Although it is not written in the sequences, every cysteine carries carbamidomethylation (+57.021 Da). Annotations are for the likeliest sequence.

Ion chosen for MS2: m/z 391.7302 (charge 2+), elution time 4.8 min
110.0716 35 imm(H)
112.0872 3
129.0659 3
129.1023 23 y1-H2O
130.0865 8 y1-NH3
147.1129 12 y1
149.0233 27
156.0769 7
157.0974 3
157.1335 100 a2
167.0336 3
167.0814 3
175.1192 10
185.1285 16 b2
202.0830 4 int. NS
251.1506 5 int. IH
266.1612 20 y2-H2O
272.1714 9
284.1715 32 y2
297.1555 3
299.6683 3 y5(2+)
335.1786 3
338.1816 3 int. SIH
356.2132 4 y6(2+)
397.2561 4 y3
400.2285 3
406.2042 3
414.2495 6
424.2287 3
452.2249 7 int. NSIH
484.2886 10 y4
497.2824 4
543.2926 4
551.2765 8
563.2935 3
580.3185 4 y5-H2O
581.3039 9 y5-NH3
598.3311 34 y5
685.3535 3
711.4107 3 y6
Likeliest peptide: ALNSIHK [firm]
Mods: none; Formula: C34H59N11O10; Calculated mass: 781.4446 Da; Precursor mass error: +1.5 ppm; Matched intensity: 75%; Backbone bonds with an ion: 6 of 6; Observed mass: 781.446 Da

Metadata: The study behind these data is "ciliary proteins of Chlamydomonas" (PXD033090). Species: Chlamydomonas reinhardtii. The sample: strain: 21gr (CC-1690, mt+); genotype: wild type; material: cilia. The protease here was trypsin. MS2 spectra: HCD, acquired on Q Exactive HF.